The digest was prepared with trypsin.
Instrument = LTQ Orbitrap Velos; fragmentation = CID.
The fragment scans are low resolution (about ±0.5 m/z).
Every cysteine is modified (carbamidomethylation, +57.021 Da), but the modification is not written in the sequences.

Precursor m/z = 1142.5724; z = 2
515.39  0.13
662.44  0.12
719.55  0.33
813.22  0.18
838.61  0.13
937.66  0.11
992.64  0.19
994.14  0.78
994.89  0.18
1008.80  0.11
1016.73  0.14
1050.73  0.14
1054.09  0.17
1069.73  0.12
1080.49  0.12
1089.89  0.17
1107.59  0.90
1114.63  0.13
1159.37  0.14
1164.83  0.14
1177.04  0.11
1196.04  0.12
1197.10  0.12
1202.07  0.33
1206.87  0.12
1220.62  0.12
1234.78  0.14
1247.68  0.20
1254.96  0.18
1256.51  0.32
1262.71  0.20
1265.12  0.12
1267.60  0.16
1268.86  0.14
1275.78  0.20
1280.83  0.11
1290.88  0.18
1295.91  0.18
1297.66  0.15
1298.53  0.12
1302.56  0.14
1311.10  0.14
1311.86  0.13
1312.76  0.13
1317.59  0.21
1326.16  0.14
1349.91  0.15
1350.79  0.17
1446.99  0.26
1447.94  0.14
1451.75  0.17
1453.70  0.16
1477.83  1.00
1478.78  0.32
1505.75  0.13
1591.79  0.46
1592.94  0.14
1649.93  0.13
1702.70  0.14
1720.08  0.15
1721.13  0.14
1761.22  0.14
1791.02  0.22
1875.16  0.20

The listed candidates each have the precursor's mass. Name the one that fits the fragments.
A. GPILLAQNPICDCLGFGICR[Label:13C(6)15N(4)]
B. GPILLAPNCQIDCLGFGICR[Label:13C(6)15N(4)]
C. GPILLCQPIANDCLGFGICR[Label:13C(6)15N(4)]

A

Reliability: secure, 99%
Fragment ions: 515.39 -> y4, 662.44 -> y5, 719.55 -> y6, 992.64 -> y8, 1107.59 -> y9, 1267.60 -> y10, 1275.78 -> b12-NH3, 1477.83 -> y12, 1478.78 -> y12 M+1, 1591.79 -> y13, 1592.94 -> y13 M+1, 1720.08 -> y14, 1721.13 -> y14 M+1, 1791.02 -> y15